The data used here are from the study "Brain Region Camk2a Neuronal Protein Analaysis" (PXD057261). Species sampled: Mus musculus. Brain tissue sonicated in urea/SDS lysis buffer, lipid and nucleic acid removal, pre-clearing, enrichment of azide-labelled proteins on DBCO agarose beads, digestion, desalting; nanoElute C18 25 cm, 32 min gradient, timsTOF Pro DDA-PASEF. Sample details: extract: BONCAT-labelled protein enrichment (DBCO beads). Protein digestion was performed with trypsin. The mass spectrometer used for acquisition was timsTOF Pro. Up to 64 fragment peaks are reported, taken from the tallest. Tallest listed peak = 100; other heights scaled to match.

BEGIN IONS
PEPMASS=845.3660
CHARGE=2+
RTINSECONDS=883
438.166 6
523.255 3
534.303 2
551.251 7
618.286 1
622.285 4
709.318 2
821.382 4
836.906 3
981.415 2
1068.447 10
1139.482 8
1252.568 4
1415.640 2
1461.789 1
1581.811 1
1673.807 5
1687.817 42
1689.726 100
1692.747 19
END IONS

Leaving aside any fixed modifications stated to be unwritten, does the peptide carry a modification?
Yes, the peptide is modified: cyclisation to pyroglutamate on the N-terminus, carbamidomethylation on C7 and carbamidomethylation on C11.

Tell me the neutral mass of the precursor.
1688.717 Da; that is (m/z − 1.00728) times 2.

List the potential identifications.
[-17.0265]-QYYLASC[+57.0215]GDDC[+57.0215]KVK, 99%

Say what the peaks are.
438.166 is b3, 523.255 is a4, 534.303 is y4, 551.251 is b4, 622.285 is b5, 709.318 is b6, 821.382 is y7, 981.415 is y8, 1068.447 is y9, 1139.482 is y10, 1252.568 is y11, 1415.640 is y12, 1689.726 is prec